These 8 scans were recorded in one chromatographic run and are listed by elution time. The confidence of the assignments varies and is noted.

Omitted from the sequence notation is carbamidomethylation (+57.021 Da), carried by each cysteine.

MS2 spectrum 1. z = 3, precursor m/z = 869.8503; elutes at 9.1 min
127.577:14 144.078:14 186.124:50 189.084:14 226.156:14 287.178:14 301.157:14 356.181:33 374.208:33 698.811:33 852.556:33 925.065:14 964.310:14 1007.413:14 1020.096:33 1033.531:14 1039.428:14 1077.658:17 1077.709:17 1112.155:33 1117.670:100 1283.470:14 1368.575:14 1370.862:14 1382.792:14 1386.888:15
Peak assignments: b2 = 189.084, b4 = 374.208, y11 = 1077.658, y24(2+) = 1117.670, y14 = 1386.888
Hits:
1. STGKPVGAGPSGPKPIVPKPAVAKPAAK [tentative, 60%]

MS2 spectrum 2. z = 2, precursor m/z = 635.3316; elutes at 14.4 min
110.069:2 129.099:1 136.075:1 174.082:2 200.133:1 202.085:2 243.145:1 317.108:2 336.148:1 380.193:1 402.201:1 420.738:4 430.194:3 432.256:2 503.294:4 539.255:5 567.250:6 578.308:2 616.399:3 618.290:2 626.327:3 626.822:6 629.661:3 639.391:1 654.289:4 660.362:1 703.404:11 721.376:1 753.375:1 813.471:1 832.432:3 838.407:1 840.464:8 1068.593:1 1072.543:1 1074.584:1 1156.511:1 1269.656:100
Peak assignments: Imm-H = 110.069, b2 = 202.085, b3 = 317.108, a4 = 402.201, y8(2+) = 420.738, b4 = 430.194, y4 = 432.256, y5 = 503.294, a5 = 539.255, b5 = 567.250, y11(2+) = 578.308, precursor-H2O(2+) = 626.327, precursor-NH3(2+) = 626.822, b6 = 654.289, y7 = 703.404, b8 = 838.407, y8 = 840.464, y10 = 1068.593, precursor = 1269.656
Hits:
1. NSDLHSLAGSIR [confident, 99%]
Mods: none

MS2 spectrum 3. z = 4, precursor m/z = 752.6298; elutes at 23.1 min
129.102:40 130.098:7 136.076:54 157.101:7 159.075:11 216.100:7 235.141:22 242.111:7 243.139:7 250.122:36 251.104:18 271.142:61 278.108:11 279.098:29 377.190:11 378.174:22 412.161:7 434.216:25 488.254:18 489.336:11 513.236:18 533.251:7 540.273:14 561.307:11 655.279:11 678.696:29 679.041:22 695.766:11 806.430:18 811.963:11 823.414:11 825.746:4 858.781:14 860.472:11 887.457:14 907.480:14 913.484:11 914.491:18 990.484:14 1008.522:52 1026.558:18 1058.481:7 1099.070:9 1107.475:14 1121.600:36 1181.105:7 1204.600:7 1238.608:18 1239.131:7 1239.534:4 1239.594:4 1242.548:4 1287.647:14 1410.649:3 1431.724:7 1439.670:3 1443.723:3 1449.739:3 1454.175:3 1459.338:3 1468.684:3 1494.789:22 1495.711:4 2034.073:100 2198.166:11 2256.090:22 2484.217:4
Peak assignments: a2 = 129.102, Imm-Y = 136.076, internal DY-CO = 251.104, b3 = 271.142, internal DY = 279.098, y4 = 489.336, internal PQADK = 540.273, y10(2+) = 561.307, y18(3+) = 678.696, y7 = 806.430, y14(2+) = 811.963, y21(3+) = 825.746, y22(3+) = 858.781, y15-H2O(2+) = 860.472, y8 = 907.480, y9 = 1008.522, y19(2+) = 1099.070, y10 = 1121.600, y22(2+) = 1287.647, y13 = 1494.789, b13-H2O = 1495.711, y18 = 2034.073
Hits:
1. GVNYVDYYPQADKPYLITTSDDKTIK [fairly confident, 90%]
Mods: none

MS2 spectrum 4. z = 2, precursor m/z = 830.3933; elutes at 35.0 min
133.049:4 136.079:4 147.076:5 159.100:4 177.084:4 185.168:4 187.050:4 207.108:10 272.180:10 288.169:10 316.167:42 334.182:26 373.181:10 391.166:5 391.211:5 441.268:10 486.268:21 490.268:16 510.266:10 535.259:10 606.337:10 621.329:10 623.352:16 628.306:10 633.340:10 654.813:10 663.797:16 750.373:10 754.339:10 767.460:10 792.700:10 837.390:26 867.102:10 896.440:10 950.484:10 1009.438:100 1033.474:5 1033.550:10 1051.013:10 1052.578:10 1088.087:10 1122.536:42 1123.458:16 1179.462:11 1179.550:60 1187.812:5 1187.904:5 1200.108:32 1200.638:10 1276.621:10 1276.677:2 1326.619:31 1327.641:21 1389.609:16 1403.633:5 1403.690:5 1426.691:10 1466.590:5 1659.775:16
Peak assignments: Imm-Y = 136.079, b3-H2O = 316.167, b3 = 334.182, y4 = 621.329, b6-H2O = 633.340, y11-H2O(2+) = 654.813, y11(2+) = 663.797, y5 = 750.373, y6 = 837.390, y8 = 1009.438, y9 = 1122.536, y10 = 1179.550, y11 = 1326.619
Hits:
1. FSVFGLGDSEYWPR [fairly confident, 90%]
Mods: none

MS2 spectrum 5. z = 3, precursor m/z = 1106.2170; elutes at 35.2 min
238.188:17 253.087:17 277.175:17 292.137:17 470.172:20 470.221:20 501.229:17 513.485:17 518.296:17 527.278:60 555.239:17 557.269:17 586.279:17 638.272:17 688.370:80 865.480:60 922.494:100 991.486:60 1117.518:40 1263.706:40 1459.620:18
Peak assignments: y5 = 527.278, b7 = 688.370, y8 = 865.480, y9 = 922.494, b10 = 991.486
Hits:
1. SLGVISMSTDPDATTNFGPYLAGVGPQIPGEPK [tentative, 60%]

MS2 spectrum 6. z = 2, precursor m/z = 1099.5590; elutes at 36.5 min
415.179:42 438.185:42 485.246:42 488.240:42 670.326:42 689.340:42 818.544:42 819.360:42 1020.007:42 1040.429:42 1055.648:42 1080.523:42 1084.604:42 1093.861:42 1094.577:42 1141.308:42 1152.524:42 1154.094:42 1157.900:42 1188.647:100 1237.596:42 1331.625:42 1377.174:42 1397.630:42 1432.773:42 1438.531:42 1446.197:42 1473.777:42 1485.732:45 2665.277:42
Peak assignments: b4 = 485.246, y10 = 1188.647, y13 = 1485.732
Hits:
1. NAWLIDPAEPEEVQQFLAK [tentative, 60%]

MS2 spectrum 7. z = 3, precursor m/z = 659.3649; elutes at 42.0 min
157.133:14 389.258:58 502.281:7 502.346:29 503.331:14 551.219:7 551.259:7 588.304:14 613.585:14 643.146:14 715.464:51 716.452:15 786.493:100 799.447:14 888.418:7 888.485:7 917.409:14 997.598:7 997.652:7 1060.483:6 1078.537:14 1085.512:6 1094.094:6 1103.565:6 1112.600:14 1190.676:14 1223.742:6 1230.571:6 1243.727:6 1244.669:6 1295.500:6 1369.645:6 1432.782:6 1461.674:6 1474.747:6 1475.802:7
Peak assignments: a2 = 157.133, y3 = 389.258, y4 = 502.346, b6 = 588.304, y6 = 715.464, y7 = 786.493, b10-NH3 = 1060.483, y11-H2O = 1223.742, b14 = 1474.747, y13 = 1475.802
Hits:
1. AITSQSFIDNIANVLTIR [fairly confident, 90%]
Mods: none

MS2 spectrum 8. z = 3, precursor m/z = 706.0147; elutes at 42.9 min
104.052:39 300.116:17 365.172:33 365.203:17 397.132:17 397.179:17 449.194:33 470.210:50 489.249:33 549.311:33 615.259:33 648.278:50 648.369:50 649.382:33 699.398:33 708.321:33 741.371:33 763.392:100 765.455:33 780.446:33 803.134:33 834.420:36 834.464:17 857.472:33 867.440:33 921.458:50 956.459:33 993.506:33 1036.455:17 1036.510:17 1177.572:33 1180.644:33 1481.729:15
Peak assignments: Imm-M = 104.052, y5 = 549.311, y6 = 648.369, y7-CH4SO = 699.398, y15(2+) = 741.371, y7 = 763.392, y8 = 834.420, y9-CH4SO = 857.472, y9 = 921.458, b12-H2O = 1177.572, y15 = 1481.729
Hits:
1. STVEAFLSSMAASADVLAM[+15.9949]AK [fairly confident, 90%]
Mods: oxidation on M19

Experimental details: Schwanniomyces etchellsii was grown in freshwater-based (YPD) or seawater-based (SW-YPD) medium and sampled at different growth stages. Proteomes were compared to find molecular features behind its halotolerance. Recorded for this sample: organism: Schwanniomyces etchellsii; strain: CECT 11406; material: yeast cells. Proteins were digested with trypsin. The measurements were made on TripleTOF 6600+.